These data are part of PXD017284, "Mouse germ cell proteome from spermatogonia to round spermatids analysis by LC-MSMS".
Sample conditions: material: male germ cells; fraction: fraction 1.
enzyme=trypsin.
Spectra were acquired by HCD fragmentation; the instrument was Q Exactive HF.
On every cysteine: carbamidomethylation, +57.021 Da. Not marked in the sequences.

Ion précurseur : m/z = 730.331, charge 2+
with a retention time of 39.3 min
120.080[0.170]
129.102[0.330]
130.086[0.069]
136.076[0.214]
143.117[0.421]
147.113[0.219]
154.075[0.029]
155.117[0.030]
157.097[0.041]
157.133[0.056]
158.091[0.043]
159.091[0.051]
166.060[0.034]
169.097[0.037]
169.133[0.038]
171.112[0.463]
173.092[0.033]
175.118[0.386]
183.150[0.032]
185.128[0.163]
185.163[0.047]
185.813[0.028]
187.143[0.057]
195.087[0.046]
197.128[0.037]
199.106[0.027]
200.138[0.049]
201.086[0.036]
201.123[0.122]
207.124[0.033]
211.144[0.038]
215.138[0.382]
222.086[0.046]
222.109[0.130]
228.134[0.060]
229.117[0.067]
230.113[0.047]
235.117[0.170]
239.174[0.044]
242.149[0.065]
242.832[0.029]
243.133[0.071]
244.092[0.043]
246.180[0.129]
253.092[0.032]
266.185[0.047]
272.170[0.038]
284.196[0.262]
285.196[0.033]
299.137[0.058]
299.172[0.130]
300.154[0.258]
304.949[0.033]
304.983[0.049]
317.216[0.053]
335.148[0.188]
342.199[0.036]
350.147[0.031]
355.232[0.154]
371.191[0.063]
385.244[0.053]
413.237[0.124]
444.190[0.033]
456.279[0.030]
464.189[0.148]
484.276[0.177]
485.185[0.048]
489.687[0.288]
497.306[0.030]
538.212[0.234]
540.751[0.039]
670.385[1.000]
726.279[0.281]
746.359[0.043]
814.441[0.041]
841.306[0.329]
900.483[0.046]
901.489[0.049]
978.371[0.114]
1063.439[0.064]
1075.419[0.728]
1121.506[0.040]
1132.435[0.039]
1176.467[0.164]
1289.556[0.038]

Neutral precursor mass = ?
It is 1458.647 Da, since (m/z − 1.00728) × 2 gives that value.

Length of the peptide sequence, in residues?
Its length is 12 residues.

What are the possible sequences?
* AVITPHDFDECR - 0.99

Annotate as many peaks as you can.
y_1 at 175.118, y_2 at 335.148, y_3 at 464.189, y_5 at 726.279, y_6 at 841.306, y_7 at 978.371, y_7 2+ at 489.687, y_8 at 1075.419, y_8 2+ at 538.212, y_9 at 1176.467, y_10 at 1289.556, b_2 at 171.112, b_3 at 284.196, b_4 at 385.244, y_1-NH3 at 158.091, b_3-H2O at 266.185, a_2 at 143.117, internal IT-CO at 187.143, internal IT-H2O at 197.128, internal TP at 199.106, internal PH-CO at 207.124, internal IT at 215.138, internal PH at 235.117, internal HD at 253.092, internal PHD at 350.147, imm. F at 120.080

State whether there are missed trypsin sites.
None present.

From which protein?
Ceramide transfer protein (Cert1, Q9EQG9), residues 74 to 85.